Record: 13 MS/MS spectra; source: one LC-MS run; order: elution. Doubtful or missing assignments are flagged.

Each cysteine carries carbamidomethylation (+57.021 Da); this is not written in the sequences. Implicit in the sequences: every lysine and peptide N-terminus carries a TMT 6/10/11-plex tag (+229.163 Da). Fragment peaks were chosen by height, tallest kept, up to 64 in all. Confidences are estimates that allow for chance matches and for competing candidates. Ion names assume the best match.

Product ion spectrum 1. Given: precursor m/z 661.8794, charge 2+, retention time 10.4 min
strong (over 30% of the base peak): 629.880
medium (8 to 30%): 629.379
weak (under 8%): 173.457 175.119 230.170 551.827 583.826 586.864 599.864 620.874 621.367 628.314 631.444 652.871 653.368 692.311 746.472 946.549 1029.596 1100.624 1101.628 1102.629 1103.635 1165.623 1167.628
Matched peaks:
* 175.119 = y1 +R
* 631.444 = y3 +VK
* 746.472 = y4 +D
* 946.549 = y6 +AE
* 692.311 = b4
* 628.314 = b4-CH4SO
* 629.880 = parent-CH4SO++
* 652.871 = parent-H2O++
* 653.368 = parent-NH3++
* 230.170 = whole tag
Putative peptide: M[Oxidation]AEDVKR, high, 90%

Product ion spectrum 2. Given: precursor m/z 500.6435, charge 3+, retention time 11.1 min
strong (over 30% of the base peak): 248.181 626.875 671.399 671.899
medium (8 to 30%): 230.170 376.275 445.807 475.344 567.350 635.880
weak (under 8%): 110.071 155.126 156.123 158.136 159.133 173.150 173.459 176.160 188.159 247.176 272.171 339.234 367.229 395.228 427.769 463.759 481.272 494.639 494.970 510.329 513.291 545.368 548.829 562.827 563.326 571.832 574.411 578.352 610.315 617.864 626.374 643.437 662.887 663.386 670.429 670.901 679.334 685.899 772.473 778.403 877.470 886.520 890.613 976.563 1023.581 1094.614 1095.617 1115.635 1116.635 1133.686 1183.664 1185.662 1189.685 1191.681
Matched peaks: -
Putative peptide: not identified

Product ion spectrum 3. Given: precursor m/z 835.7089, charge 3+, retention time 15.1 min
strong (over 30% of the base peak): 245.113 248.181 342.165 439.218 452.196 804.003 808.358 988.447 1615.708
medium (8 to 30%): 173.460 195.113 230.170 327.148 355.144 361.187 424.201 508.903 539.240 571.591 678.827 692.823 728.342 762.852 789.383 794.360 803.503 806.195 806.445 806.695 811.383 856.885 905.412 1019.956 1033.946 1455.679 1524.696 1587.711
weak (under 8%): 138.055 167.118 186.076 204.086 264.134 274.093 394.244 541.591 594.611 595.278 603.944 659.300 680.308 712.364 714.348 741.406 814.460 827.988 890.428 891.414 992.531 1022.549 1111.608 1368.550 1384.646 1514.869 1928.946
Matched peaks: -
Putative peptide: no confident match

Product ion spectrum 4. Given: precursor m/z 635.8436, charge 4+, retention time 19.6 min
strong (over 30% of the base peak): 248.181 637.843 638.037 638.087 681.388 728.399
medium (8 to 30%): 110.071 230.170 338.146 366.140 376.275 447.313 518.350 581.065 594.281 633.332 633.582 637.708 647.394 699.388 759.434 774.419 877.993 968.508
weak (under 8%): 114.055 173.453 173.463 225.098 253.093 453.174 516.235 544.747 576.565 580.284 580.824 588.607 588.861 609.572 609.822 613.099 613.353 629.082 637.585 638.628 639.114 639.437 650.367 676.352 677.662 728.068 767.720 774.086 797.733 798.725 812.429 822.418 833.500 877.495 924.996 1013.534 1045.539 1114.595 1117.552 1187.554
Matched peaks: -
Putative peptide: not identified

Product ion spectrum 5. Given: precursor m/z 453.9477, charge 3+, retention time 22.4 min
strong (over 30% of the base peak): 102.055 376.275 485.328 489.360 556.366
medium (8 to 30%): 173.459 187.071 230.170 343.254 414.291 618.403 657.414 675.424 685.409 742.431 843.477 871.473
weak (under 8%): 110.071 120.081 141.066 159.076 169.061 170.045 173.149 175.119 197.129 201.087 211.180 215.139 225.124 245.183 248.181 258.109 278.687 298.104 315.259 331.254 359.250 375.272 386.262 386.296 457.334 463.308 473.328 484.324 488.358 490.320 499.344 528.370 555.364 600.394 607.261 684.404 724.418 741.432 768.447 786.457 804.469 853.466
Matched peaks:
* 376.275 = y1 +K
* 489.360 = y2 +L
* 245.183 = y2++
* 618.403 = y3 +E
* 675.424 = y4 +G
* 804.469 = y5 +E
* 343.254 = b1 +L
* 414.291 = b2 +A
* 485.328 = b3 +A
* 556.366 = b4 +A
* 685.409 = b5 +E
* 742.431 = b6 +G
* 871.473 = b7 +E
* 359.250 = y1-NH3
* 600.394 = y3-H2O
* 657.414 = y4-H2O
* 786.457 = y5-H2O
* 724.418 = b6-H2O
* 853.466 = b7-H2O
* 315.259 = a1
* 386.296 = a2
* 457.334 = a3
* 528.370 = a4
* 843.477 = a7
* 159.076 = int(EG-CO)
* 169.061 = int(EG-H2O)
* 187.071 = int(EG)
* 201.087 = int(AE)
* 258.109 = int(AEG)
* 102.055 = immonium E
* 230.170 = whole tag
Putative peptide: LAAAEGELK, very high, 99%

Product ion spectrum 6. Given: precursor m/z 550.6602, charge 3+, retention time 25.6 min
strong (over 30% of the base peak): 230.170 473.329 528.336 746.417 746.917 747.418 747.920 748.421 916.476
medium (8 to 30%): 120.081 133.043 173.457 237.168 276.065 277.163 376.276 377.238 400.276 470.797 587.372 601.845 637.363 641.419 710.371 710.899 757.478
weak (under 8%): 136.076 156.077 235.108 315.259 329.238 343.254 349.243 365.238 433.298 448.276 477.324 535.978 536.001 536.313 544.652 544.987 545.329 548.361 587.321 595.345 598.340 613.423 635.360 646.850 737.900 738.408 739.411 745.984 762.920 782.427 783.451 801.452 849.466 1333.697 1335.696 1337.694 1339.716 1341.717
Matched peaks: -
Putative peptide: none found

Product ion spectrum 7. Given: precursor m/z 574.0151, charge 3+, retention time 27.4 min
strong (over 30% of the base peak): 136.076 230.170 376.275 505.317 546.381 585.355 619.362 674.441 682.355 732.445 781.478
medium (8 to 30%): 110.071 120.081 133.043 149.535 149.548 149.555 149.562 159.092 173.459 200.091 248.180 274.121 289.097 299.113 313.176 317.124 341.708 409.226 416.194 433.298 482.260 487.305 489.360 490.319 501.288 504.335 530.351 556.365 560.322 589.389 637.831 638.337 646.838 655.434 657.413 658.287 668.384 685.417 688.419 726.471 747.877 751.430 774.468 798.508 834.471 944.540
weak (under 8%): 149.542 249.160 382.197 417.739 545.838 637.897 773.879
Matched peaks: -
Putative peptide: unassigned

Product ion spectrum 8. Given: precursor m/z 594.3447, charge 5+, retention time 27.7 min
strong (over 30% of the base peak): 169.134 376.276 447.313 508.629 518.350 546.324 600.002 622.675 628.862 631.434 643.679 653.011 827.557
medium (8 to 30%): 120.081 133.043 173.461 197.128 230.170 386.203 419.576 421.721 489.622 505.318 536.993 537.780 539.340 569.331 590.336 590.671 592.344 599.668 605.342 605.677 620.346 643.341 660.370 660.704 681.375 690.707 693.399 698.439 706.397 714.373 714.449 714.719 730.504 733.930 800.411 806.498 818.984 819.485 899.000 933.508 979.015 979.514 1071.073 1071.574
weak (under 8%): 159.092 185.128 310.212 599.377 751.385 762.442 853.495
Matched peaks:
* 376.276 = y1 +K
* 447.313 = y2 +A
* 518.350 = y3 +A
* 631.434 = y4 +L
* 730.504 = y5 +V
* 827.557 = y6 +P
* 643.341 = b3 +EFH
* 386.203 = b4++ +Q
* 421.721 = b5++ +A
* 628.862 = b7++ +GK
* 419.576 = b7+++
* 733.930 = b9++ +PI
* 489.622 = b9+++
* 762.442 = b10++ +G
* 508.629 = b10+++
* 818.984 = b11++ +L
* 546.324 = b11+++
* 899.000 = b12++ +C
* 599.668 = b12+++
* 979.015 = b13++ +C
* 653.011 = b13+++
* 690.707 = b14+++ +I
* 1071.073 = b15++ +A
* 620.346 = b7-NH3++
* 169.134 = int(PV-CO)
* 185.128 = int(IA)
* 197.128 = int(PV)
* 310.212 = int(PVL)
* 120.081 = immonium F
* 133.043 = immonium C(cam)
* 230.170 = whole tag
* 600.002 = b12+++ isotope
* 819.485 = b11++ isotope
* 979.514 = b13++ isotope
* 1071.574 = b15++ isotope
Putative peptide: EFHQAGKPIGLCCIAPVLAAK, very high, 99%

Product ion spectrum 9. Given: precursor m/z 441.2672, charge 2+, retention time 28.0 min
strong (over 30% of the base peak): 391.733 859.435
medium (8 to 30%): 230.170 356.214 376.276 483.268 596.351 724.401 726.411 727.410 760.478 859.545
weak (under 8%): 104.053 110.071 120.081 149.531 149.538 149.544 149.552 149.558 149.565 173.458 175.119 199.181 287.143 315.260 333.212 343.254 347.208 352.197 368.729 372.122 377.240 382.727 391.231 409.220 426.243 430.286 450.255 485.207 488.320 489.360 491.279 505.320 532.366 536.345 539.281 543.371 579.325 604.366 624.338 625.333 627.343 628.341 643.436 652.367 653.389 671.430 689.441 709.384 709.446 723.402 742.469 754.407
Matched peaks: -
Putative peptide: not identified

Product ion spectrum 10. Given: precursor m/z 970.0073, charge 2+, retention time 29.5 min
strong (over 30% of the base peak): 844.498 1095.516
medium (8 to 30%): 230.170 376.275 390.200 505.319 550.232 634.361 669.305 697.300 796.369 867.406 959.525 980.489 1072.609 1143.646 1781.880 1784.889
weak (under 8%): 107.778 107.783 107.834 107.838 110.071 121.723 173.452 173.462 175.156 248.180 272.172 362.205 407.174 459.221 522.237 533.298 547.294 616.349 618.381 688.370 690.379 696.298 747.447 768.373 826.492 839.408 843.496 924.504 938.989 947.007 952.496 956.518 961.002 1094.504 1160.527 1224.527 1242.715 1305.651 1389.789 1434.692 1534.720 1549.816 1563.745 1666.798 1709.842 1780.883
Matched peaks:
* 376.275 = y1 +K
* 505.319 = y2 +E
* 634.361 = y3 +E
* 747.447 = y4 +I
* 844.498 = y5 +P
* 959.525 = y6 +D
* 1072.609 = y7 +L
* 1143.646 = y8 +A
* 1242.715 = y9 +V
* 1389.789 = y10 +F
* 1549.816 = y11 +C
* 390.200 = b1 +C
* 550.232 = b2 +C
* 697.300 = b3 +F
* 796.369 = b4 +V
* 867.406 = b5 +A
* 980.489 = b6 +L
* 1095.516 = b7 +D
* 1305.651 = b9 +PI
* 1434.692 = b10 +E
* 1563.745 = b11 +E
* 616.349 = y3-H2O
* 826.492 = y5-H2O
* 362.205 = a1
* 522.237 = a2
* 669.305 = a3
* 768.373 = a4
* 839.408 = a5
* 952.496 = a6
* 961.002 = parent-H2O++
* 407.174 = int(CFV)
* 230.170 = whole tag
Putative peptide: CCFVALDPIEEK, very high, 99%

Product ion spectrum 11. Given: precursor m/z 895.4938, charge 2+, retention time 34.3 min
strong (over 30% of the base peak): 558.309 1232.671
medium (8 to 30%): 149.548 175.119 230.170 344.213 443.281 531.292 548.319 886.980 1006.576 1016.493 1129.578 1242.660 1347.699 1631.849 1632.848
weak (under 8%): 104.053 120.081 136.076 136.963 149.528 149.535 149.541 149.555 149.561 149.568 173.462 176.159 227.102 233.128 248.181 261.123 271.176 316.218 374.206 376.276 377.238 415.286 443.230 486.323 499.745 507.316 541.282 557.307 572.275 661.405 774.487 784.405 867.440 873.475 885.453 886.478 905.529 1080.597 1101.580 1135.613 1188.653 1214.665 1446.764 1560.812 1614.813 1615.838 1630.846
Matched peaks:
* 175.119 = y1 +R
* 548.319 = y4 +PYL
* 661.405 = y5 +L
* 774.487 = y6 +L
* 905.529 = y7 +M
* 1006.576 = y8 +T
* 1135.613 = y9 +E
* 1232.671 = y10 +P
* 1347.699 = y11 +D
* 1446.764 = y12 +V
* 344.213 = b1 +N
* 443.281 = b2 +V
* 558.309 = b3 +D
* 784.405 = b5 +PE
* 885.453 = b6 +T
* 1016.493 = b7 +M
* 1129.578 = b8 +L
* 1242.660 = b9 +L
* 271.176 = y2-NH3
* 531.292 = y4-NH3
* 1214.665 = y10-H2O
* 541.282 = b3-NH3
* 867.440 = b6-H2O
* 316.218 = a1
* 415.286 = a2
* 1101.580 = a8
* 886.478 = parent-H2O++
* 886.980 = parent-NH3++
* 227.102 = int(PE)
* 233.128 = int(PY-CO)
* 261.123 = int(PY)
* 374.206 = int(LPY)
* 572.275 = int(PETML)
* 104.053 = immonium M
* 136.076 = immonium Y
* 230.170 = whole tag
Putative peptide: NVDPETMLLPYLR, very high, 99%

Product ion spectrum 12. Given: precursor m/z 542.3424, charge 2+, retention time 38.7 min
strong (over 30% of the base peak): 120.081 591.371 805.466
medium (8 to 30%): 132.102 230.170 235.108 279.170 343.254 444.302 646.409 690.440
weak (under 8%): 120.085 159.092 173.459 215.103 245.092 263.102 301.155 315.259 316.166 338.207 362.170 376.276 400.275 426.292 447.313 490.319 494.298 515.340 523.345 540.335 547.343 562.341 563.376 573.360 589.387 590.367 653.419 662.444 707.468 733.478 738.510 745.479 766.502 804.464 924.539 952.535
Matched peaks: -
Putative peptide: unassigned

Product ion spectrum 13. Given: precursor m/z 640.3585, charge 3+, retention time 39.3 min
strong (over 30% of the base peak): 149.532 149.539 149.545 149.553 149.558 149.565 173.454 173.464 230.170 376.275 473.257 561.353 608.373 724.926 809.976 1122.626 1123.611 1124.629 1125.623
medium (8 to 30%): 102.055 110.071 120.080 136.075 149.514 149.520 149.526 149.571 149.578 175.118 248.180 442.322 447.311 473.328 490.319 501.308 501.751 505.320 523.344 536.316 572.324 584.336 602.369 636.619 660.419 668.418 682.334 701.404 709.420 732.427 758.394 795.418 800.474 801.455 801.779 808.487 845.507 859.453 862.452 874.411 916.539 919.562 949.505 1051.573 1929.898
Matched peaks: -
Putative peptide: not identified

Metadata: The specimen is from Homo sapiens. Conditions of this sample: material: sperm from semen; clinical group: normal. The protease used was trypsin. Precursors were fragmented using HCD; instrument: Orbitrap Fusion.